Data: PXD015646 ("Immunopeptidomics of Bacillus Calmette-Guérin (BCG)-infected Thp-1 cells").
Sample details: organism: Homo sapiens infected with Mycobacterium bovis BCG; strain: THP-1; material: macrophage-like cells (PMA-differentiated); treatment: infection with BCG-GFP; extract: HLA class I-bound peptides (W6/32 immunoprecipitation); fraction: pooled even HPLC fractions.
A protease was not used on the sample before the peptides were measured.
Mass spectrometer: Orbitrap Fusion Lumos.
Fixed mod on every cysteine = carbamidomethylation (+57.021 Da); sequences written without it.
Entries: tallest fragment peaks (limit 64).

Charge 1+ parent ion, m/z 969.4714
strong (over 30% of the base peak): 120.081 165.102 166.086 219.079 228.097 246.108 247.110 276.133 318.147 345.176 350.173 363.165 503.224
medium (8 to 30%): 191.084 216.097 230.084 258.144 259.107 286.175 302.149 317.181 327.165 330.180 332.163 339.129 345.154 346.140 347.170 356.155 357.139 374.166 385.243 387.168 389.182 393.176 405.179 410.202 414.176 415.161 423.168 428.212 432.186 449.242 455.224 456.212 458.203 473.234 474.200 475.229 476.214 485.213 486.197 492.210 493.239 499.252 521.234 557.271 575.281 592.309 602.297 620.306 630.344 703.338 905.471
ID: FQSSAVM[+15.9949]AL (0.99)
Modified residues: oxidation on M7
Calculated mass: 968.4637 Da
Error: +0.4 ppm
Backbone bonds with an ion: 4 of 8
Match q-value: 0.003
Order taken from the database: F1-Q2, S4-A5, M7-L9
Labelled peaks: [(120.081, "immonium F"), (228.097, "int(SSA-H2O)"), (246.108, "int(SSA)"), (258.144, "int(SAV)"), (276.133, "b2"), (286.175, "y3-CH4SO"), (318.147, "int(AVM[+15.9949])"), (332.163, "y3-H2O"), (345.176, "int(SSAV)"), (350.173, "y3"), (363.165, "b3"), (374.166, "int(QSSA)"), (385.243, "y4-CH4SO"), (389.182, "int(AVM[+15.9949]A)"), (405.179, "int(SAVM[+15.9949])"), (432.186, "b4-H2O"), (449.242, "y4"), (493.239, "a5"), (503.224, "b5-H2O"), (521.234, "b5"), (592.309, "a6"), (602.297, "b6-H2O"), (620.306, "b6"), (630.344, "y7-CH4SO"), (703.338, "b7-CH4SO"), (905.471, "precursor-CH4SO")]